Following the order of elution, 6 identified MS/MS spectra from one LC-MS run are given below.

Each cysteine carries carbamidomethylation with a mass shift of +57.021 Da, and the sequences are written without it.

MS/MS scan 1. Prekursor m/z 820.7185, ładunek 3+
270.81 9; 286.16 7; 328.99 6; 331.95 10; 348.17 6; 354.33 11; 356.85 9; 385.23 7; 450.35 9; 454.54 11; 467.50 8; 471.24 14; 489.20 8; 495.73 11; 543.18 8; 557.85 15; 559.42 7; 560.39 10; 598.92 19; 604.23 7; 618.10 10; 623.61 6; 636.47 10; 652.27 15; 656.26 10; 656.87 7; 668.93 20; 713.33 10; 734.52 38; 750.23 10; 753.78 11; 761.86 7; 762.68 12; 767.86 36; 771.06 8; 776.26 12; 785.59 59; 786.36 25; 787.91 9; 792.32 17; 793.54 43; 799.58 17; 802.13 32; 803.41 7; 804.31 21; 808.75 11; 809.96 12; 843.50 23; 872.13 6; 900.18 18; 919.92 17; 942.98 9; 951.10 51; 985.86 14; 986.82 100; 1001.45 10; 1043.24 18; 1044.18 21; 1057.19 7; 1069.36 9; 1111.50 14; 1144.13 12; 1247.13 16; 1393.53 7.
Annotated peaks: 354.33 [y(5)^2]; 598.92 [y(9)^2]; 656.26 [y(10)^2 +D]; 713.33 [y(11)^2 +N]; 843.50 [y(13)^2 +M(ox)I]; 951.10 [y(15)^2 +TN]; 986.82 [y(16)^2 +A]; 734.52 [y(18)^3 +DN]; 489.20 [b(5)]; 560.39 [b(6) +A]; 471.24 [b(5)-H2O]; 543.18 [b(6)-NH3]; 623.61 [b(12)-H2O^2]; 1393.53 [b(13)-H2O]; 804.31 [b(15)-H2O^2]
Ranking:
* SATDNATNM(ox)INDM(ox)TIQYNRVR [0.90]
Mods: oxidation on M9 and oxidation on M13 | Error: +6.8 ppm | Cleavages seen: 8 of 20 | Order not fixed by the main ion series: S1-T3, D4-N5, T7-N8, M9-I10, M13-Q16, Y17-R21

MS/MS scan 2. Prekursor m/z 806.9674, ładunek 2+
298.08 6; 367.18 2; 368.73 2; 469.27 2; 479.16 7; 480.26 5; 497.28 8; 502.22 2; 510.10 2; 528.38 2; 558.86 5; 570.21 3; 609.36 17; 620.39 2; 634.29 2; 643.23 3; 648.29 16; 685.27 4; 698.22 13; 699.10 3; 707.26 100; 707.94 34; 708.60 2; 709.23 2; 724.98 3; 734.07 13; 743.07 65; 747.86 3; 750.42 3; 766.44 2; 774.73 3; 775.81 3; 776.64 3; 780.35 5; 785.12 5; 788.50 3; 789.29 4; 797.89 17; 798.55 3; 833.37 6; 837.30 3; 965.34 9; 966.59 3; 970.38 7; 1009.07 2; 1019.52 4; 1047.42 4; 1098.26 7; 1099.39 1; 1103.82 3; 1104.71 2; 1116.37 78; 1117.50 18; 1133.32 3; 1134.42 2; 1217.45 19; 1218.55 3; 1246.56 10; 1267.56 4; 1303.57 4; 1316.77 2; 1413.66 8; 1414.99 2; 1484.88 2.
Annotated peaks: 367.18 [y(3) +GYK]; 648.29 [y(6) +PAL]; 833.37 [y(8) +GK]; 1019.52 [y(9) +W]; 1116.37 [y(10) +P]; 1217.45 [y(11) +T]; 609.36 [y(11)^2]; 1316.77 [y(12) +V]; 1413.66 [y(13) +P]; 707.26 [y(13)^2]; 743.07 [y(14)^2 +A]; 497.28 [b(5)]; 780.35 [b(7) +PW]; 837.30 [b(8) +G]; 965.34 [b(9) +K]; 1246.56 [b(12) +PAL]; 1303.57 [b(13) +G]; 698.22 [y(13)-H2O^2]; 479.16 [b(5)-H2O]; 469.27 [a(5)]; 734.07 [b(14)^2 or y(14)-H2O^2]; 797.89 [parent-H2O^2]; 1117.50 [y(10) M+1]; 1218.55 [y(11) M+1]
Ranking:
* KAPVTPWGKPALGYK [0.99]
Mods: none | Error: +4.1 ppm | Cleavages seen: 11 of 14 | Order not fixed by the main ion series: P10-L12, Y14-K15

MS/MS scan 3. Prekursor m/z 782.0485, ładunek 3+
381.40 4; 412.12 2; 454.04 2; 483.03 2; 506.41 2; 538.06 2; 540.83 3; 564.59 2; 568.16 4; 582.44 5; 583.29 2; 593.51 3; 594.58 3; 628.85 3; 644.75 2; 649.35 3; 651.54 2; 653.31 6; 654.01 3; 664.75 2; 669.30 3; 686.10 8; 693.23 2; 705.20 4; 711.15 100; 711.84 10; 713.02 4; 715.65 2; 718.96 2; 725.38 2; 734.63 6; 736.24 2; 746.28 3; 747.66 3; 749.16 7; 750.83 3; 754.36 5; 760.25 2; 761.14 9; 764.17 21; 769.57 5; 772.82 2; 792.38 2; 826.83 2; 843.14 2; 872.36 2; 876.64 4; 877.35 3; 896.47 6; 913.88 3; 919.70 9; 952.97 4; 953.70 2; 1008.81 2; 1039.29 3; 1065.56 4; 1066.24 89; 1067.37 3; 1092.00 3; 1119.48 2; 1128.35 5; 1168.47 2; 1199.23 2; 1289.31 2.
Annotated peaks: 506.41 [y(4)]; 761.14 [y(7) +PAS]; 896.47 [y(16)^2]; 952.97 [y(17)^2 +L]; 1066.24 [y(19)^2 +PE]; 711.15 [y(19)^3]; 653.31 [b(12)^2]; 919.70 [b(17)^2]
Ranking:
* VNPELSTQDHALYDPASPFSR [0.90]
Mods: none | Error: +4.5 ppm | Cleavages seen: 6 of 20 | Order not fixed by the main ion series: V1-N2, P3-E4, S6-L12, Y13-D14, P15-S17, P18-R21

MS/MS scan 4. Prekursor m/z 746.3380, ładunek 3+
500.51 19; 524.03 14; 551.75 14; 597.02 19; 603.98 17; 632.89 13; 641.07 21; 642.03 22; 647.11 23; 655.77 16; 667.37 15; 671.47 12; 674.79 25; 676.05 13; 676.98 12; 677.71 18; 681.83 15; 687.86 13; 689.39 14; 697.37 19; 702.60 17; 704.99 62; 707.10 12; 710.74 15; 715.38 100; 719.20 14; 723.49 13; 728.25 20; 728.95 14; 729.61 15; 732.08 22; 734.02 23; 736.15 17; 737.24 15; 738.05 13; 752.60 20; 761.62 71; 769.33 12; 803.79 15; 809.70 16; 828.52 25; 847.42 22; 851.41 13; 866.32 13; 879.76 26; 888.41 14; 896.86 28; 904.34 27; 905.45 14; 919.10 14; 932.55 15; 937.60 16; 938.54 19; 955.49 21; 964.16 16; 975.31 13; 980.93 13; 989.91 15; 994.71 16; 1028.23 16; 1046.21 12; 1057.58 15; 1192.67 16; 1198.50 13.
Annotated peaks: 715.38 [y(7)]; 828.52 [y(8) +I]; 655.77 [b(11)^2]; 704.99 [b(12)^2 +V]; 761.62 [b(13)^2 +I]
Ranking:
* HEADMEGYETFVIPDDVGGR [0.90]
Mods: none | Error: +8.0 ppm | Cleavages seen: 3 of 19 | Order not fixed by the main ion series: H1-F11, P14-R20

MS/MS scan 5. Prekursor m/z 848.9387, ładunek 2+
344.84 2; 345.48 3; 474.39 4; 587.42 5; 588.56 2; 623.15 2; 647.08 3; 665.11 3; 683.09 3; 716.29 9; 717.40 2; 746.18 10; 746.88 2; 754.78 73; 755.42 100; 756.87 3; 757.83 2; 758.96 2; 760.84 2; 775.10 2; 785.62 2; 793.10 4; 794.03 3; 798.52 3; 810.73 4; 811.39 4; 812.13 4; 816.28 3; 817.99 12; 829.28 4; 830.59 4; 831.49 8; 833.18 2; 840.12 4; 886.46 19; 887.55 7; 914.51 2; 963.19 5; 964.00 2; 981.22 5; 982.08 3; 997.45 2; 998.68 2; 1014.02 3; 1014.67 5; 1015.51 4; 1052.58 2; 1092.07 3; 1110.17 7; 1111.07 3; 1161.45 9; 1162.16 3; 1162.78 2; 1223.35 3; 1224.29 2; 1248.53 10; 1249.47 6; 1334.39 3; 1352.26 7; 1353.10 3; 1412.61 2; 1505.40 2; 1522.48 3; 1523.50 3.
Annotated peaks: 587.42 [y(5)]; 716.29 [y(6) +E]; 829.28 [y(7) +L]; 886.46 [y(8) +G]; 1161.45 [y(10) +FQ]; 1248.53 [y(11) +S]; 754.78 [y(13)^2 +PY]; 798.52 [y(14)^2 +S]; 683.09 [b(6)]; 981.22 [b(9) +QGL]; 1223.35 [b(11) +EL]; 1522.48 [b(14) +EGL]; 997.45 [y(9)-NH3]; 665.11 [b(6)-H2O]; 793.10 [b(7)-H2O]; 1334.39 [b(12)-H2O]; 746.18 [y(13)-H2O^2 or y(13)-NH3^2]; 588.56 [y(5) M+1]; 717.40 [y(6) M+1]; 887.55 [y(8) M+1]; 982.08 [b(9) M+1]; 1224.29 [b(11) M+1]; 1249.47 [y(11) M+1]; 1523.50 [b(14) M+1]
Ranking:
* TSPYSFQGLELEGLR [0.99]
Mods: none | Error: +9.5 ppm | Cleavages seen: 11 of 14 | Order not fixed by the main ion series: P3-Y4, E12-L14

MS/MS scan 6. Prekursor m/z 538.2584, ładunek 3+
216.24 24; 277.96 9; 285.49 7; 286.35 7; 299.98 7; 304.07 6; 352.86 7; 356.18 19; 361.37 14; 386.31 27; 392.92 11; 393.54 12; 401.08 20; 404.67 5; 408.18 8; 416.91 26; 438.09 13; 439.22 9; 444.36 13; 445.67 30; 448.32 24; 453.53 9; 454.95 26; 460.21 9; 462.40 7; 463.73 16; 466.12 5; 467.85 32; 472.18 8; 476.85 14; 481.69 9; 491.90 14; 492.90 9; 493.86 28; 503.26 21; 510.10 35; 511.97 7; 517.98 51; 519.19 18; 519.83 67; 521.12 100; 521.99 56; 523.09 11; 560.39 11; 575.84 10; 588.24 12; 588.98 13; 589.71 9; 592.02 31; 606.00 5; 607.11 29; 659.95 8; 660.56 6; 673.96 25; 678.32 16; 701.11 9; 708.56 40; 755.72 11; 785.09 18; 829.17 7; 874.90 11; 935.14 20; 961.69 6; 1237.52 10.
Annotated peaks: 607.11 [y(5)]; 304.07 [y(5)^2]; 678.32 [y(6) +A]; 606.00 [b(5)]; 935.14 [b(8) +SEI]; 467.85 [b(8)^2]; 588.24 [b(5)-H2O]
Ranking:
* VFDMLSEIAESDTR [0.90]
Mods: none | Error: +5.2 ppm | Cleavages seen: 3 of 13 | Order not fixed by the main ion series: V1-L5, S6-I8, E10-R14

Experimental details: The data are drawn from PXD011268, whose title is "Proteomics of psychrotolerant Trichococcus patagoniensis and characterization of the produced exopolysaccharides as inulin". Species of origin: Trichococcus patagoniensis. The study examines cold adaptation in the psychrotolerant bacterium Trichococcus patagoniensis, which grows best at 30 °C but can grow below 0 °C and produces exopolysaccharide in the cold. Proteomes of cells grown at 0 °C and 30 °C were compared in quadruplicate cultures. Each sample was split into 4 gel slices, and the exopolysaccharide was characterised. Recorded for this sample: strain: DSM 18806T; material: cells; treatment: growth at 0 °C; extract: French press lysate, in-gel tryptic digest; fraction: gel slice c. Protease for the digest: trypsin. These are CID spectra acquired on LTQ Orbitrap. Expect fragment mass errors of up to 0.5 m/z.